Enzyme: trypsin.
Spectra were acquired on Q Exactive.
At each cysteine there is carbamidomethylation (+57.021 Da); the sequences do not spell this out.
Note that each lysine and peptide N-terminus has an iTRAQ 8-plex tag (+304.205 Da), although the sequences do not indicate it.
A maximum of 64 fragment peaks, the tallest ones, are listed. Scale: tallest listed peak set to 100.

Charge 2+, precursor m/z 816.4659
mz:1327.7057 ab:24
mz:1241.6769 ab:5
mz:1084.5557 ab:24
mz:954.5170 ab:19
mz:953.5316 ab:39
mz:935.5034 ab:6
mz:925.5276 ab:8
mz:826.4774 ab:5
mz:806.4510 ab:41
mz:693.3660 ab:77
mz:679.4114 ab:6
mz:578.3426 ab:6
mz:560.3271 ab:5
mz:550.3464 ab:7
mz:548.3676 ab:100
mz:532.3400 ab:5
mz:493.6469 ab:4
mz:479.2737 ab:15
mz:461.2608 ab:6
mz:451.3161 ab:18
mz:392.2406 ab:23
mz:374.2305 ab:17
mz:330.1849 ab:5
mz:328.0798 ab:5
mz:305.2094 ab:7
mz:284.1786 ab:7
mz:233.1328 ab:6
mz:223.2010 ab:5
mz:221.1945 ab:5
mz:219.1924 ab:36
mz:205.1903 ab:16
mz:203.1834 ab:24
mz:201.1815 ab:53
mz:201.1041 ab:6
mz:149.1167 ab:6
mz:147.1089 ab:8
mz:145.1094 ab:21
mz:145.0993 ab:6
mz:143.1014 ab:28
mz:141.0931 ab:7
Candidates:
  SSVDLFMPK | very high
Mods: only the fixed ones
Precursor mass error: -2.5 ppm
Intensity explained: 55%
Backbone bonds with an ion: 8 of 8
Neutral mass: 1630.917 Da
Residues whose order the peaks leave open: none
Assigned peaks: 305.2094 cleaved tag | 392.2406 b1 | 451.3161 y1 | 461.2608 b2-H2O | 479.2737 b2 | 548.3676 y2 | 550.3464 a3 | 560.3271 b3-H2O | 578.3426 b3 | 679.4114 y3 | 693.3660 b4 | 806.4510 b5 | 826.4774 y4 | 925.5276 a6 | 935.5034 b6-H2O | 953.5316 b6 | 1084.5557 b7